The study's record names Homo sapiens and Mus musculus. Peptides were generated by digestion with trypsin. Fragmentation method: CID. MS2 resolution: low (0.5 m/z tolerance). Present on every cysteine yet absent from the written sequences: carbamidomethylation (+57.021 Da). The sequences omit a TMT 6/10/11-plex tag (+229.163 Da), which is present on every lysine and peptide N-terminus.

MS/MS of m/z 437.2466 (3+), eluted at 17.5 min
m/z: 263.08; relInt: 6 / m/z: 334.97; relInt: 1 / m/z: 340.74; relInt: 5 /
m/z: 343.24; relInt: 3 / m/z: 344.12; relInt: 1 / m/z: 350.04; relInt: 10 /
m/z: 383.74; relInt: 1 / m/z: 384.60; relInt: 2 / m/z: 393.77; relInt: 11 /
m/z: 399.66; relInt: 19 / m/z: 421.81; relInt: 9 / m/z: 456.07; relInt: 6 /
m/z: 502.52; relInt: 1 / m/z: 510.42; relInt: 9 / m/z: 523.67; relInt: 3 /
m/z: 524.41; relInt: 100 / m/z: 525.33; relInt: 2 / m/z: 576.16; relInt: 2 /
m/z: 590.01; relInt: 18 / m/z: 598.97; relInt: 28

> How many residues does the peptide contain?
A total of 9 residues.

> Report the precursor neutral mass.
1308.718 Da, calculated as (m/z − 1.00728) × 3.

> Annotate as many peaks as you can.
[(263.08, "y2"), (343.24, "b4²⁺"), (524.41, "b7²⁺"), (350.04, "b7³⁺"), (590.01, "b8²⁺"), (393.77, "b8³⁺")]

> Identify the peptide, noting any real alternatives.
VAERPQHML
Reliability: confident

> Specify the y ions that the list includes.
y2.

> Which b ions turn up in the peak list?
b4, b7 and b8.